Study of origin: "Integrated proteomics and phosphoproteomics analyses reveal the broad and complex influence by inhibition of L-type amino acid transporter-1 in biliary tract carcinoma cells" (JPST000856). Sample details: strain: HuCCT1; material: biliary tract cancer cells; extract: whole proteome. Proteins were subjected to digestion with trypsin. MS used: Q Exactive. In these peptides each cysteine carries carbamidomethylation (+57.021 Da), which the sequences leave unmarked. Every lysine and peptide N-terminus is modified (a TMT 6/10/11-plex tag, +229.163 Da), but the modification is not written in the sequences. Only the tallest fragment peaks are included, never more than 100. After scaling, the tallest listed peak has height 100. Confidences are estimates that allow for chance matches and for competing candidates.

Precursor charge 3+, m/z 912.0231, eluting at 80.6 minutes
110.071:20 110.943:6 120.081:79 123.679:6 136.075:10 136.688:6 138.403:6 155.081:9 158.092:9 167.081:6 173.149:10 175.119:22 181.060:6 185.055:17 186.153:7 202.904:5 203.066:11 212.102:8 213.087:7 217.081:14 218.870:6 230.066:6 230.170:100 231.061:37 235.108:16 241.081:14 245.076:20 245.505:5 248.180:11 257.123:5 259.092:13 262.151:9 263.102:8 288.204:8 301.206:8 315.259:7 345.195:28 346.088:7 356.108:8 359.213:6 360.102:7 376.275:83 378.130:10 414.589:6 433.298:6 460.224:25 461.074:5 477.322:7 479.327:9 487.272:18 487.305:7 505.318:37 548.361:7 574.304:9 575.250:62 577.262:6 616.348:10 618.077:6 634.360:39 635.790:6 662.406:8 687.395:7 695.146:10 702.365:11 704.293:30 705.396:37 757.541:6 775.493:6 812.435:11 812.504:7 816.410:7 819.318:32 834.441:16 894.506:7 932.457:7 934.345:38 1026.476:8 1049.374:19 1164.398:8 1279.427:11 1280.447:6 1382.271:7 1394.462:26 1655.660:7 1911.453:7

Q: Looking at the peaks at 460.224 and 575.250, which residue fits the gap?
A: The peaks are 115.026 apart, matching aspartate (D) with residue mass 115.027.

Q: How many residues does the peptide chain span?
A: The peptide is 19 residues long.

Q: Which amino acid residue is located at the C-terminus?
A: That is lysine (K).

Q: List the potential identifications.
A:
1) DDDEDDDDDDFDDEEAEEK [0.99]

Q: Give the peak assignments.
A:
immonium F 120.08
int(DD-CO) 203.07
int(DE-CO) 217.08
cleaved tag 230.17
int(DD) 231.06
int(DF-CO) 235.11
int(EE-H2O) 241.08
int(DE) 245.08
int(EE) 259.09
int(DF) 263.10
b1 345.20
int(DDD) 346.09
int(DDE) 360.10
y1 376.28
int(DDF) 378.13
b2 460.22
y2-H2O 487.31
y2 505.32
b3 575.25
y3-H2O 616.35
y3 634.36
b4 704.29
y4 705.40
b5 819.32
y5 834.44
b6 934.35
b7 1049.37
b8 1164.40
b9 1279.43
b10 1394.46

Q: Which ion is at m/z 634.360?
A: The peak at m/z 634.360 comes from y3, that is, the last 3 residues (EEK), charge 1+.

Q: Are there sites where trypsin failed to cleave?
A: It has none.

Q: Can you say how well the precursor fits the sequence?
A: m/z calculated: 912.0227. Resulting error: +0.4 ppm.